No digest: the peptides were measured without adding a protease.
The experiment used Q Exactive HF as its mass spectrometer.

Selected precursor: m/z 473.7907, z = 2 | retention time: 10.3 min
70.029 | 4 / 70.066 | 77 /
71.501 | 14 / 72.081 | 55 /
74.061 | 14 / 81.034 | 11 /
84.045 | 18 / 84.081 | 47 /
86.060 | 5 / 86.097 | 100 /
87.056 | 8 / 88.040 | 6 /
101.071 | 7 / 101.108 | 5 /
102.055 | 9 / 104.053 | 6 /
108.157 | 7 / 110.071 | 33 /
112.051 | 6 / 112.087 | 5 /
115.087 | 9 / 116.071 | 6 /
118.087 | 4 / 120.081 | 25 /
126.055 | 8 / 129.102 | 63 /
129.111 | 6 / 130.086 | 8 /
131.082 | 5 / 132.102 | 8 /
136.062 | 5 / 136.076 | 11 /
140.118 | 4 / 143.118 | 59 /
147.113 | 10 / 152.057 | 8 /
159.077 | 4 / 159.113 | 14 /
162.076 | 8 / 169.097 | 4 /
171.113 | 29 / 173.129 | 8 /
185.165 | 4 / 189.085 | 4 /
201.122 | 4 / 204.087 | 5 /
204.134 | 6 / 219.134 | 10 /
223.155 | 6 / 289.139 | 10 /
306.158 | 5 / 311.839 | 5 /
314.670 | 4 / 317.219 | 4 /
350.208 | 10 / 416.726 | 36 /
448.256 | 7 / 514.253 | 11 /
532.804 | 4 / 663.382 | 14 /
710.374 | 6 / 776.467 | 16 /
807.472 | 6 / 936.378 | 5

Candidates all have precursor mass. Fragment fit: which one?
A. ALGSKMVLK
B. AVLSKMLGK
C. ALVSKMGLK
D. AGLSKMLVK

B (AVLSKMLGK). Matched b and y ion counts: 1 for A, 7 for B, 4 for C and 1 for D.

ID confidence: 0.99
Peak identities: y1+ +K (147.113), y2+ +G (204.134), y3+ +L (317.219), y4+ +M (448.256), y6+ +SK (663.382), y7+ +L (776.467), b2+ +AV (171.113), y1-H2O+ (129.102), y1-NH3+ (130.086), a2+ (143.118), immonium V (72.081), immonium K-NH3 (84.081), immonium L/I (86.097), immonium K (101.108), immonium M (104.053)